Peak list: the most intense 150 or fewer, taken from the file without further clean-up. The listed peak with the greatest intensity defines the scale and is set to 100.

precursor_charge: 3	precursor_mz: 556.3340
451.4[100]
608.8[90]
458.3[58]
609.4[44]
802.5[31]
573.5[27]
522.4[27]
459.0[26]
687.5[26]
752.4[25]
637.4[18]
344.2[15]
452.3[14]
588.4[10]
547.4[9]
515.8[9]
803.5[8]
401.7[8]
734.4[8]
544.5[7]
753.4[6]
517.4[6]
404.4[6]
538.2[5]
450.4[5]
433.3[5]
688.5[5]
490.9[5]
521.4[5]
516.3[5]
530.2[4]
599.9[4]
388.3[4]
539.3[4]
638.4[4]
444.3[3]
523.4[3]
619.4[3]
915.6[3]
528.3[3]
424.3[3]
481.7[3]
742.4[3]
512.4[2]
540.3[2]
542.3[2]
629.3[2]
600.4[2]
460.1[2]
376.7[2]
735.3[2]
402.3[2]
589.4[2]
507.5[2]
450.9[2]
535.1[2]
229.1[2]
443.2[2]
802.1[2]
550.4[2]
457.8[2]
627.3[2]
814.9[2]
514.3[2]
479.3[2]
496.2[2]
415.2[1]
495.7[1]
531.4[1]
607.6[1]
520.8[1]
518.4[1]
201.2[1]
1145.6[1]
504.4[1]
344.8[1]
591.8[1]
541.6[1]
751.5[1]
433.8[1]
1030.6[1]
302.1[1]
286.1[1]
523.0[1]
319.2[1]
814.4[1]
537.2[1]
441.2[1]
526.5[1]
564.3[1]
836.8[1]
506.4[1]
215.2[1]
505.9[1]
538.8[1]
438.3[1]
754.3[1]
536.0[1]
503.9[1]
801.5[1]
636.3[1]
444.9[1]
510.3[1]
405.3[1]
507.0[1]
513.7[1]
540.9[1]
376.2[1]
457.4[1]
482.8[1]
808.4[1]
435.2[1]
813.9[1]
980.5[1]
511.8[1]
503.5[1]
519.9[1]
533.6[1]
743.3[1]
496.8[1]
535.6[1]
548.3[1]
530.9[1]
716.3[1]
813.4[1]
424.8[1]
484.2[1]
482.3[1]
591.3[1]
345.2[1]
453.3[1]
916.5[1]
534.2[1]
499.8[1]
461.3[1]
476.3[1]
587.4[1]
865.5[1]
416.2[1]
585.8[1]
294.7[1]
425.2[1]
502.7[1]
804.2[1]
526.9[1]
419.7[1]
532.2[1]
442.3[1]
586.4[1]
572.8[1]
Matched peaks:
y1 +K(tmtpro)	451.4
y2 +A	522.4
y3 +D	637.4
y4 +D	752.4
y6(2+) +DI	490.9
b1 +(tmtpro)-V	404.4
b2 +I	517.4
b3 +A	588.4
b4 +V	687.5
b5 +D	802.5
b5(2+)	401.7
b6 +I	915.6
b6(2+)	458.3
b7(2+) +D	515.8
b8(2+) +D	573.5
b9(2+) +A	608.8
y3-H2O	619.4
y4-H2O	734.4
y5-H2O(2+)	424.3
b9-H2O(2+)	599.9
b1+i	405.3
y1+i	452.3
b2+i	518.4
b3+i	589.4
y3+i	638.4
b4+i	688.5
y4-H2O+i	735.3
y4+i	753.4
b5+i	803.5
b6+i	916.5
Possible sequences: {"(tmtpro)-VIAVDIDDAK(tmtpro)": "very strong, 99%"}
Modifications: a TMTpro tag on the N-terminus and a TMTpro tag on K10; Matched intensity: 66%; Backbone bonds with an ion: 9 of 9; Protein match: Formaldehyde dehydrogenase MscR, NAD/mycothiol-dependent / S-nitrosomycothiol reductase MscR (KY5_1139, A0A291Q3T2); Position in protein: 207-216; Order not fixed by the main ion series: none

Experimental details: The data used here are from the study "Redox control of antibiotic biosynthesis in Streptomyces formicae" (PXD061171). Taxonomy: Streptomyces formicae. Recorded for this sample: material: whole-cell biomass; medium: SFM agar; time: 5 days growth. The proteins were cleaved with trypsin. Fragmentation was carried out by CID, with Orbitrap Eclipse as the instrument. MS2 resolution: low (0.5 m/z tolerance).